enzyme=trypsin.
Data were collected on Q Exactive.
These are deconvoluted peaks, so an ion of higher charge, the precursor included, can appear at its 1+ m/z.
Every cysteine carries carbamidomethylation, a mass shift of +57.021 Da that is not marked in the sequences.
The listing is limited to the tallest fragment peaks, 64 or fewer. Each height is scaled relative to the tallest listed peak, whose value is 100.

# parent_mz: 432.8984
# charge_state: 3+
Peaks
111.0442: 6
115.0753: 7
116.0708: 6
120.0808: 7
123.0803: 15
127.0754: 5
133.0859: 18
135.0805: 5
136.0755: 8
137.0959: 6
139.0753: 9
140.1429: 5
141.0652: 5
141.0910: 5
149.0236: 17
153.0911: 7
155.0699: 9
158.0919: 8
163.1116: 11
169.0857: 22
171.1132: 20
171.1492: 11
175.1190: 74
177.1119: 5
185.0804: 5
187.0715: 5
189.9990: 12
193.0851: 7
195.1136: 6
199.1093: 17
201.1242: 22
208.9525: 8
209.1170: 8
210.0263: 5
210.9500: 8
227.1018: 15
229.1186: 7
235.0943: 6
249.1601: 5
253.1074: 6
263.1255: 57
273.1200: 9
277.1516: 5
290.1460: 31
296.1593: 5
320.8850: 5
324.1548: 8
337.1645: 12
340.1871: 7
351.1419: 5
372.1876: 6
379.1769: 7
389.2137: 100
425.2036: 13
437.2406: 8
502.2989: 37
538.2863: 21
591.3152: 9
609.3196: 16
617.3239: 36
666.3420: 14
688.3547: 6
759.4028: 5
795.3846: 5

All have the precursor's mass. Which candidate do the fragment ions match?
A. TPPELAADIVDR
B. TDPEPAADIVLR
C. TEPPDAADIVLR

TPPELAADIVDR (A). The counts of b and y ions that match are 14 for A, 1 for B and 2 for C.

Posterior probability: 99%
Peak identities:
  175.1190 y1
  290.1460 y2
  389.2137 y3
  195.1136 y3++
  502.2989 y4
  617.3239 y5
  688.3547 y6
  759.4028 y7
  199.1093 b2
  296.1593 b3
  425.2036 b4
  538.2863 b5
  609.3196 b6
  795.3846 b8
  158.0919 y1-NH3
  273.1200 y2-NH3
  372.1876 y3-NH3
  591.3152 b6-H2O
  171.1132 a2
  187.0715 int AD
  201.1242 int DI-CO
  227.1018 int PE
  229.1186 int DI
  324.1548 int PPE
  340.1871 int PEL
  437.2406 int PPEL